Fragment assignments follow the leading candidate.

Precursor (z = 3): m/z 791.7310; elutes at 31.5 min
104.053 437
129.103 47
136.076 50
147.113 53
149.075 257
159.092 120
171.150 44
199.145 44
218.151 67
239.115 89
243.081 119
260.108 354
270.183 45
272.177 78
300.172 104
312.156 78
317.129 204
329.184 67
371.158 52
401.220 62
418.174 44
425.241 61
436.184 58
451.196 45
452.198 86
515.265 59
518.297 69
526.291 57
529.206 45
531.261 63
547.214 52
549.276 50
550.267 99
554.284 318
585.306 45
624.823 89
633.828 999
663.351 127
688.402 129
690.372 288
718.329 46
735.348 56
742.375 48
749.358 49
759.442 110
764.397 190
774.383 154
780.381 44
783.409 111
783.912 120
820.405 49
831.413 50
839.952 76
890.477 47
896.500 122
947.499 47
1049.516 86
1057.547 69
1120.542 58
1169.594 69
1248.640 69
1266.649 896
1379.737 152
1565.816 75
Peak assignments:
  104.053 Imm-M
  129.103 y1-H2O
  136.076 Imm-Y
  147.113 y1
  159.092 Imm-W
  218.151 y2
  243.081 b2-NH3
  260.108 b2
  272.177 int(LW-CO)
  300.172 int(LW)
  317.129 b3
  329.184 y3-NH3
  371.158 int(PGTD)
  401.220 int(TLW)
  436.184 int(GYNT)
  515.265 int(NTLW)
  518.297 y5
  585.306 y12^2
  624.823 y13-H2O^2
  633.828 y13^2
  688.402 y7
  690.372 y14^2
  759.442 y8
  783.409 y15^2
  783.912 y15^2 13C
  839.952 y16^2
  890.477 y17^2
  896.500 y9
  947.499 y18^2
  1057.547 y20^2
  1169.594 y12
  1248.640 y13-H2O
  1266.649 y13
  1379.737 y14
  1565.816 y15
Assignment: MQGYNTLWLPGTDHAGIATQAK [near certain, 99%]
Chemical formula: C105H161N29O32S
Calculated mass: 2372.1583 Da
Precursor error: +5.4 ppm
Matched intensity: 69%
Backbone bonds with an ion: 15 of 21
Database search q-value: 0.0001

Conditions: The sample derives from Desulfofundulus sp. TPOSR. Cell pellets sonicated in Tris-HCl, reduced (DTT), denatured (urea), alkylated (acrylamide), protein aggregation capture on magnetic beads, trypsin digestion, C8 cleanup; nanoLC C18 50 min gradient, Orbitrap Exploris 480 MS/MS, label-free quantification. Sample conditions: strain: TPOSR (DSM 110707); genome: GCF_011393055.1; material: cells; treatment: lactate (20 mM) as electron donor; time: mid-exponential phase. Digestion was done with trypsin. Instrument used: Orbitrap Exploris 480. Fragmentation used: HCD.